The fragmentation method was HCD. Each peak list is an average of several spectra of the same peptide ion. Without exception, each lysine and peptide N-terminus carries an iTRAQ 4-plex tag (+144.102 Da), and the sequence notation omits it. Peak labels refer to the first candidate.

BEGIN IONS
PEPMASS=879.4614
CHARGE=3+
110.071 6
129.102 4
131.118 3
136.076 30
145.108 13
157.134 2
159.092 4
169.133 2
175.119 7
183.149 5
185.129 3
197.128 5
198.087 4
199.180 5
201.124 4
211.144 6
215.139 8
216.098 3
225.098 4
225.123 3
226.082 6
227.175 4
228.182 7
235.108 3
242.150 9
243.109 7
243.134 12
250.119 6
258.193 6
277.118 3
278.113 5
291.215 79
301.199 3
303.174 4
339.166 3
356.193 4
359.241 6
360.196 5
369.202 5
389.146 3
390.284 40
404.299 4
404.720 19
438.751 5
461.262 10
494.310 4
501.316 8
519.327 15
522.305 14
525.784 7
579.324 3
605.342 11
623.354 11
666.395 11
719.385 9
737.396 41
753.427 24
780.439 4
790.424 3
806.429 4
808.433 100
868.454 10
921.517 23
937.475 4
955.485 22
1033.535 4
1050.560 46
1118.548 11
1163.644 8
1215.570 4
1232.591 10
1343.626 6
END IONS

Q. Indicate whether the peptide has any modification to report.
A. No modifications to list.

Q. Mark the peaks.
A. b6 at 808.433, y1 at 291.215, b8 at 1050.560, b5 at 737.396, y2 at 390.284, Y immonium at 136.076, y5 at 753.427, b7 at 921.517, y7 at 955.485, y3 at 519.327, b3 at 522.305, tag ion at 145.108, internal IE at 243.134, b4-H2O at 605.342, y4 at 666.395, y8 at 1118.548, b4 at 623.354, y6 at 868.454, y9 at 1232.591, b5-H2O at 719.385, internal LQ at 242.150, y3-H2O at 501.316, internal IE-CO at 215.139, b9 at 1163.644, internal QN at 243.109, b2 at 359.241, b1 at 258.193, y10-NH3 at 1343.626, internal NY-CO at 250.119, internal NY at 278.113, internal IL-CO at 199.180, b8-NH3 at 1033.535, a6 at 780.439, a3 at 494.310, internal LQN at 356.193, internal TN-H2O at 198.087, internal IL at 227.175, y9-NH3 at 1215.570, y7-H2O at 937.475, internal SF at 235.108, internal FE at 277.118, internal TN at 216.098, b6-H2O at 790.424, internal IE-H2O at 225.123, internal AI at 185.129, internal AI-CO at 157.134

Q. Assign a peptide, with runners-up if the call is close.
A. ITYTNAIEILQNYSDSFEVK
Confidence: confident

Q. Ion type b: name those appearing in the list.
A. b1, b2, b3, b4, b5, b6, b7, b8 and b9.